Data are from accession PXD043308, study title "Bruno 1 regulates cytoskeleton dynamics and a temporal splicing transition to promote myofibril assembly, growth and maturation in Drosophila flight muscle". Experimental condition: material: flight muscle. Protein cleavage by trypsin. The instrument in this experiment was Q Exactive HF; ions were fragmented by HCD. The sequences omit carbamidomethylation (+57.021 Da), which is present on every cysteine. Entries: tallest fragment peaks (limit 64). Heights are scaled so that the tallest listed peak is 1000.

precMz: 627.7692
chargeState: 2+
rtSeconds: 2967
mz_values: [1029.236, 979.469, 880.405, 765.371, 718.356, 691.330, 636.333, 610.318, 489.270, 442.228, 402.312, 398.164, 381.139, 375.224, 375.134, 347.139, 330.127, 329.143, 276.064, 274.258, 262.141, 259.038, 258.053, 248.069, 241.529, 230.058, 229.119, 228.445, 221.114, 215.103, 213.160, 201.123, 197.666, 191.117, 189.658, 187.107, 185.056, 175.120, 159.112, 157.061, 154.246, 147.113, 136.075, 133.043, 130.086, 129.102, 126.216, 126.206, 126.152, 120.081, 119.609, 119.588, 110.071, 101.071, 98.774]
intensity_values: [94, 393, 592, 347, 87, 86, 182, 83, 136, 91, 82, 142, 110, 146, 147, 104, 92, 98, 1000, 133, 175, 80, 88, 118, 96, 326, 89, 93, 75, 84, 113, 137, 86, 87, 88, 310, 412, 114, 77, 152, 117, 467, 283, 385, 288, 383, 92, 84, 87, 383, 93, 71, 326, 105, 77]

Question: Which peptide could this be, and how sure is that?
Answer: CDVDEFNLDK, firm

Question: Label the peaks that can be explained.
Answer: 120.08 immonium F, 129.10 y1-H2O, 130.09 y1-NH3, 133.04 a1, 147.11 y1, 187.11 internal DV-CO, 201.12 internal LD-CO, 215.10 internal DV, 229.12 internal LD, 248.07 a2, 258.05 b2-H2O, 262.14 y2, 276.06 b2, 330.13 internal DVD, 347.14 a3, 375.13 b3, 375.22 y3, 489.27 y4, 636.33 y5, 765.37 y6, 880.41 y7, 979.47 y8

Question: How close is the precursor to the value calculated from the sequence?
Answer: With a calculated m/z of 627.7690, the error comes to +0.3 ppm.

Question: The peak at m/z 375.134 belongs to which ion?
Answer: The peak at m/z 375.134 is the ion b3, which here means the first 3 residues (CDV), charge 1+.